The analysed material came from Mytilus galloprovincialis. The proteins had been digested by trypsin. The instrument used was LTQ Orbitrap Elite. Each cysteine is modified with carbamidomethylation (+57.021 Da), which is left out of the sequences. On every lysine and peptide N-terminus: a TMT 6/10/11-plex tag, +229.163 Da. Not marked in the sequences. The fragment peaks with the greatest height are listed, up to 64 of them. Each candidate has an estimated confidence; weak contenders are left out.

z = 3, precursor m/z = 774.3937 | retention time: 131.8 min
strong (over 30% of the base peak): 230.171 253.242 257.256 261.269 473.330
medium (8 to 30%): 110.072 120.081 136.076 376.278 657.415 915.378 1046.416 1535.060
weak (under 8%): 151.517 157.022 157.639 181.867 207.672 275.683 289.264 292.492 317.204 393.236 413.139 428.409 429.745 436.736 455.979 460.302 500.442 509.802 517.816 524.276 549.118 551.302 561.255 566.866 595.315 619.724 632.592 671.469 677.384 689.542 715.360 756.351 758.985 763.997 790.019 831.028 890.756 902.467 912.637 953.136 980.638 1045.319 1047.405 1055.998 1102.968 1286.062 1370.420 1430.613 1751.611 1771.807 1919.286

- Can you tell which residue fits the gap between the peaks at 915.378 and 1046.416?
  The residue matching the gap of 131.038 is methionine (M), residue mass 131.040.

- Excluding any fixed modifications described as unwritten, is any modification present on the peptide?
  None to report.

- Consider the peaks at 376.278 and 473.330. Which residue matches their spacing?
  Spacing 97.052 -> proline (P), residue mass 97.053.

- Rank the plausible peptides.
  * YMACCMLYRGDVVPK: near certain, 99%

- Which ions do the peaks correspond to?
  136.076 = immonium Y, 230.171 = whole tag, 376.278 = y1, 393.236 = b1, 473.330 = y2, 524.276 = b2, 595.315 = b3, 671.469 = y4, 915.378 = b5, 1046.416 = b6

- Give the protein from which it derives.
  Tubulin alpha chain (MGAL_10B077744, A0A8B6EK82), residues 353 to 367; number of other genes with the same peptide: 15.

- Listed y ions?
  y1, y2 and y4.

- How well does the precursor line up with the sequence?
  Calculation gives m/z 774.3941, hence an error of -0.6 ppm.